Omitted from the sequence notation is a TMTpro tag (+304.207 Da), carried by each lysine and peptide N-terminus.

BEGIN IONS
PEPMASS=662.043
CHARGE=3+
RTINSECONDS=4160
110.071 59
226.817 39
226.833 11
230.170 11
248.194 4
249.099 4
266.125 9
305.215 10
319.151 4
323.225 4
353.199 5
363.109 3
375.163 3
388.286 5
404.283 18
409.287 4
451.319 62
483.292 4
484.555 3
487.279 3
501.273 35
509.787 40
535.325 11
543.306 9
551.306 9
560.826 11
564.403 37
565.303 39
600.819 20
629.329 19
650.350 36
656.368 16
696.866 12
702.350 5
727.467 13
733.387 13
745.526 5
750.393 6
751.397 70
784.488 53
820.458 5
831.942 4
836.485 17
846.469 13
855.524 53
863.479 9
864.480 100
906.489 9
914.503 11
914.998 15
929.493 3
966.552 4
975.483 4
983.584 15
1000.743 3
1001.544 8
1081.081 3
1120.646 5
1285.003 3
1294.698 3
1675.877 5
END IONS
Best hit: VMDTLHQAGYLK (confidence 0.99)
PTMs: only the fixed ones; Backbone bonds with an ion: 11 of 11; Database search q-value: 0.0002; Stretches of unproven order: none
Fragment ions:
  110.071 immonium H
  266.125 int HQ
  305.215 whole tag
  404.283 b1
  451.319 y1
  501.273 b6++
  535.325 b2
  560.826 y7++
  564.403 y2
  565.303 b7++
  600.819 b8++
  629.329 b9++
  650.350 b3
  656.368 parent-NH3+++
  702.350 b10-NH3++
  727.467 y3
  733.387 b4-H2O
  751.397 b4
  784.488 y4
  836.485 a5
  846.469 b5-H2O
  855.524 y5
  864.480 b5
  966.552 y6-NH3
  983.584 y6
  1001.544 b6
  1120.646 y7

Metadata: The peptides result from digestion with trypsin. The measurements were made on Orbitrap Fusion Lumos.